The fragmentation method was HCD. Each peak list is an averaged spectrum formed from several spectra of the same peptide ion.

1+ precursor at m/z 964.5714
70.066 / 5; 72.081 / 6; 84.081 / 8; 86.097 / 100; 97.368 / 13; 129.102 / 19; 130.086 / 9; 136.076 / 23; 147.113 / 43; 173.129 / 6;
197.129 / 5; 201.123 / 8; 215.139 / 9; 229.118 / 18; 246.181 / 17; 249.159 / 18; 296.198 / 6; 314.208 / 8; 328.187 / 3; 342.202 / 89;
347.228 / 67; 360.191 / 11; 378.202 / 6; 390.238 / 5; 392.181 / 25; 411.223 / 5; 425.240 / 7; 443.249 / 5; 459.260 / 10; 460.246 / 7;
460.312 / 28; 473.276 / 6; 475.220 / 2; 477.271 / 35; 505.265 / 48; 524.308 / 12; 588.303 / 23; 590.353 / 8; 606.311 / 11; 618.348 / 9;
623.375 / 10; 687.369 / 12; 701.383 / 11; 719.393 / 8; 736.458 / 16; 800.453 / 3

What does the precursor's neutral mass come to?
963.564 Da, which is the difference m/z − 1.00728 multiplied by 1.

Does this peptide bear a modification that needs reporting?
Nope.

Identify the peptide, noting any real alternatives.
LDLYITVK
Assignment confidence: near certain

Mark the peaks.
147.113 (y1), 246.181 (y2), 347.228 (y3), 460.312 (y4), 623.375 (y5), 736.458 (y6), 229.118 (b2), 342.202 (b3), 505.265 (b4), 618.348 (b5), 719.393 (b6), 129.102 (y1-H2O), 701.383 (b6-H2O), 800.453 (b7-H2O), 201.123 (a2), 314.208 (a3), 477.271 (a4), 590.353 (a5), 197.129 (int(IT-H2O)), 215.139 (int(IT)), 360.191 (int(YIT-H2O)), 378.202 (int(YIT)), 390.238 (int(LYI)), 392.181 (int(DLY)), 72.081 (imm V), 84.081 (imm K-NH3), 86.097 (imm L/I), 136.076 (imm Y)